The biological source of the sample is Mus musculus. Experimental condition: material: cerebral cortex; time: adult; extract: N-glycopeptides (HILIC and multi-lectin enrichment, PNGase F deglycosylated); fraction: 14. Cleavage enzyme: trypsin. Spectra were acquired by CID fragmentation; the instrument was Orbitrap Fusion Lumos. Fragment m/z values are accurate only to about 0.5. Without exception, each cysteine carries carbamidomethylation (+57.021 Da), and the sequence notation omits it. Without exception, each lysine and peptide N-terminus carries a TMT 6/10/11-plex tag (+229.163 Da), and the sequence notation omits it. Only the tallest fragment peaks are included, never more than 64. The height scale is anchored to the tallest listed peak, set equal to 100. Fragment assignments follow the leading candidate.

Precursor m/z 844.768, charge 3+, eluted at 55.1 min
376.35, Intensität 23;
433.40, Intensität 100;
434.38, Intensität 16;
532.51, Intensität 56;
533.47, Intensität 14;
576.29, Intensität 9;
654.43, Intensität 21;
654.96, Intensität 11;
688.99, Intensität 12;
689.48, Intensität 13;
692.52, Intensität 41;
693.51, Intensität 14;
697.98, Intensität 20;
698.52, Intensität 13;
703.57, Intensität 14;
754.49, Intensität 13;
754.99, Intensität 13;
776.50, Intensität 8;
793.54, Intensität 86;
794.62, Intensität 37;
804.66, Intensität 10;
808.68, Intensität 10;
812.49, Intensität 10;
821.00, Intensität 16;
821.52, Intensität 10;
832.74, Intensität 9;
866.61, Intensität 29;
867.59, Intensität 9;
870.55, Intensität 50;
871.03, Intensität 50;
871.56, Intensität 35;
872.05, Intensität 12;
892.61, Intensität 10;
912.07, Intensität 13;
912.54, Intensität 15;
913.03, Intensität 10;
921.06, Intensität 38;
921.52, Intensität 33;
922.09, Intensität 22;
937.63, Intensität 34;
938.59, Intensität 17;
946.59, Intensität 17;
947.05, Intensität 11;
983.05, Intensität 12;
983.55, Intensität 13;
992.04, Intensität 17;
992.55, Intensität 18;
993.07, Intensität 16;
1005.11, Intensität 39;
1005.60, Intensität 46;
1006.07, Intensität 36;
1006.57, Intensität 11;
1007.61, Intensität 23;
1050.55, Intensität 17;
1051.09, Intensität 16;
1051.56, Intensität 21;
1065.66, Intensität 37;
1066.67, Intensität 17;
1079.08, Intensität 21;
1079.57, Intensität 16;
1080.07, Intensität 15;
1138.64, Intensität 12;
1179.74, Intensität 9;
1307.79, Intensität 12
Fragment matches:
376.35 → y1 +K
433.40 → y2 +G
532.51 → y3 +V
692.52 → y4 +C
793.54 → y5 +T
892.61 → y6 +V
1007.61 → y7 +N(deam)
1138.64 → y8 +M
703.57 → b4
866.61 → b5 +Y
937.63 → b6 +A
1065.66 → b8 +GA
1179.74 → b9 +N
1307.79 → b10 +Q
654.43 → b10++
697.98 → b11++ +S
821.00 → b13++ +MN(deam)
870.55 → b14++ +V
921.06 → b15++ +T
1050.55 → b17++ +CV
1079.08 → b18++ +G
776.50 → y5-NH3
688.99 → b11-H2O++
754.49 → b12-H2O++
912.07 → b15-H2O++
992.04 → b16-H2O++
434.38 → y2 M+1
533.47 → y3 M+1
693.51 → y4 M+1
794.62 → y5 M+1
867.59 → b5 M+1
938.59 → b6 M+1
1066.67 → b8 M+1
Ranked matches:
1) VINFYAGANQSMN(deam)VTCVGK (highly likely, 90%)
PTMs: deamidation on N13
Calculated mass: 2531.2918 Da
Matched intensity: 60%
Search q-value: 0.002
Organism: Mus musculus